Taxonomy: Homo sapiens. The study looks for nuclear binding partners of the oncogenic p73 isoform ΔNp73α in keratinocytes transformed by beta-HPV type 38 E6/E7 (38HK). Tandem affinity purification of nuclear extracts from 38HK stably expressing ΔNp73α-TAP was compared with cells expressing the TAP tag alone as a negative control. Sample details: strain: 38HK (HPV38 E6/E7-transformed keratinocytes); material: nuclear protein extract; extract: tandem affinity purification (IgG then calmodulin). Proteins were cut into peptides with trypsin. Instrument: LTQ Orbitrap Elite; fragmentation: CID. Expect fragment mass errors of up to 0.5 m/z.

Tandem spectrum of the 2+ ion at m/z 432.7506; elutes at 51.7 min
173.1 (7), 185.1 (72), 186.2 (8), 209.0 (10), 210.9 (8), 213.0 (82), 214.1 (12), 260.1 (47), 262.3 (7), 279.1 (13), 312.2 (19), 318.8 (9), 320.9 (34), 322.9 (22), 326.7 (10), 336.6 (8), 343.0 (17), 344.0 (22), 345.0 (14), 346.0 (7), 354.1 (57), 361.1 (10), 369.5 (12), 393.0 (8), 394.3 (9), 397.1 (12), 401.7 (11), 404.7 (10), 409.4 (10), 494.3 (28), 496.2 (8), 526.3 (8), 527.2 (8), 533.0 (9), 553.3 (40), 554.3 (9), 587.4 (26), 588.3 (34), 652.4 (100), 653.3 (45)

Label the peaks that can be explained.
262.3  y2+ +SR
409.4  y3+ +F
496.2  y4+ +S
553.3  y5+ +G
652.4  y6+ +V
326.7  y6++
213.0  b2+ +LV
312.2  b3+ +V
185.1  a2+
554.3  y5+ isotope
653.3  y6+ isotope

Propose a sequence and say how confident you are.
1. LVVGSFSR - 0.99

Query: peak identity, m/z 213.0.
m/z 213.0 is labelled b2+, which refers to the first 2 residues (LV), charge 1+.

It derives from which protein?
1-phosphatidylinositol 4,5-bisphosphate phosphodiesterase eta-2 (PLCH2, O75038), residues 575 to 582.